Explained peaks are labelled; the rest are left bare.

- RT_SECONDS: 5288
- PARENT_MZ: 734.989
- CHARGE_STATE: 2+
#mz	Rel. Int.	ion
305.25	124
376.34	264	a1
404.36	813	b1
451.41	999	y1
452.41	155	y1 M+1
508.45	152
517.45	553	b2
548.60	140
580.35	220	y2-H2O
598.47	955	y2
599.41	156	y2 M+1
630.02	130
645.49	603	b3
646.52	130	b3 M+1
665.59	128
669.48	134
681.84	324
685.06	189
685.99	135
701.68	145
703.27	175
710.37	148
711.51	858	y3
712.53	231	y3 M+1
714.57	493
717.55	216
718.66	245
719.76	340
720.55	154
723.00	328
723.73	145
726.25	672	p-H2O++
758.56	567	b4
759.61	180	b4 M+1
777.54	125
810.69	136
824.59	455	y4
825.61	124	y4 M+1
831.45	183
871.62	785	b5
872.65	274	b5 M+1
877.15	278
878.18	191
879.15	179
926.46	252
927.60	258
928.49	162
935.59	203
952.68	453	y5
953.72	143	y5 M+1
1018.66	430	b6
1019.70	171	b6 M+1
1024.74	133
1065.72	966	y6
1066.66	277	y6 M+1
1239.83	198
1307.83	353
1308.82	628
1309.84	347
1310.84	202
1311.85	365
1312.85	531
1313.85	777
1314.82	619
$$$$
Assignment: (+304.21)-VIQLLFK(+304.21) (confidence 0.99)
Modifications: a TMTpro tag on the N-terminus and a TMTpro tag on K7
Elemental formula: C59[13C]14H123N11[15N]4O15
Monoisotopic mass: 1467.9674 Da
Share of listed intensity explained: 53%
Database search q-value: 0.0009
Measured neutral mass: 1467.963 Da

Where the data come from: Sample organism: Homo sapiens. Experimental condition: strain: HEK293T; material: cultured cells; extract: AHA-labelled newly synthesized proteins, streptavidin enrichment. Proteolytic enzyme: trypsin. How were the spectra acquired? On Orbitrap Fusion Lumos, using CID. The fragment scans are low resolution (about ±0.5 m/z).